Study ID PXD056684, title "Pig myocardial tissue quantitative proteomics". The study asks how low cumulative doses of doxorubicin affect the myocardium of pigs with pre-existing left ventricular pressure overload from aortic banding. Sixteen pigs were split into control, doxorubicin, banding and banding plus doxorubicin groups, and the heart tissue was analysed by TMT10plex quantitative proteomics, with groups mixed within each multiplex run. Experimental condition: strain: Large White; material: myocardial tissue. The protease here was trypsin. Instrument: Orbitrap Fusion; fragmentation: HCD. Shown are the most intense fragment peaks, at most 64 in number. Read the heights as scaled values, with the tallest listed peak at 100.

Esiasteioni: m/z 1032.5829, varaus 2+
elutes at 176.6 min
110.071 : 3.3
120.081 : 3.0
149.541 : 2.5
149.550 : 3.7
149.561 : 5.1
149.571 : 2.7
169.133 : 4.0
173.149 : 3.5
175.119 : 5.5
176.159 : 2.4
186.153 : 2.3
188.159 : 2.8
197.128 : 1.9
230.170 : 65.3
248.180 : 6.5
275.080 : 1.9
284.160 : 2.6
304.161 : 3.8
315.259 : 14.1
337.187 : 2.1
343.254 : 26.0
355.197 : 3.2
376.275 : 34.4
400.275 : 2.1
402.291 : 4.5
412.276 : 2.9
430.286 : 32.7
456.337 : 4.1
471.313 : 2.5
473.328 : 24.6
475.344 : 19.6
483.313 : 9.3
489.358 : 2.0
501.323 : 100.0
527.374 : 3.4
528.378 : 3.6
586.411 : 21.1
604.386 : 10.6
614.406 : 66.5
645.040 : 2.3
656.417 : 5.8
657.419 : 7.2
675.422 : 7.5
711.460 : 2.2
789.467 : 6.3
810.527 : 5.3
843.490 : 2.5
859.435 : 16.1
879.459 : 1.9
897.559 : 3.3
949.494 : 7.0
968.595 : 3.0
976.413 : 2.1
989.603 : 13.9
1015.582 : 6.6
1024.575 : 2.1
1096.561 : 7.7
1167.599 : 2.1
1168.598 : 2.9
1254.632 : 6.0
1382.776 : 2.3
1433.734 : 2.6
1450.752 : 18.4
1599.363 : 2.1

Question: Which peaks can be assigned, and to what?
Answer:
120.081 imm(F)
169.133 internal PV-CO
197.128 internal PV
230.170 tag ion
275.080 internal C[+57.0215]N
284.160 internal PVS
315.259 a1
343.254 b1
355.197 internal PVSA
376.275 y1
402.291 a2
412.276 b2-H2O
430.286 b2
473.328 a3
475.344 y2
483.313 b3-H2O
501.323 b3
586.411 a4
604.386 y3
614.406 b4
675.422 y4
711.460 b5
789.467 y5
810.527 b6
897.559 b7
949.494 y6
968.595 b8
1096.561 y7
1167.599 y8
1168.598 y8 iso1
1254.632 y9
1433.734 y11-NH3
1450.752 y11

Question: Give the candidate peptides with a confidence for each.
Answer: [+229.1629]-LSAIPVSAFC[+57.0215]NAEVK[+229.1629]
Match confidence: 0.99

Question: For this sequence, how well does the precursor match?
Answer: Expected m/z 1032.5818; deviation +1.0 ppm.

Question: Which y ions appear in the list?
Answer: y1, y2, y3, y4, y5, y6, y7, y8, y9 and y11.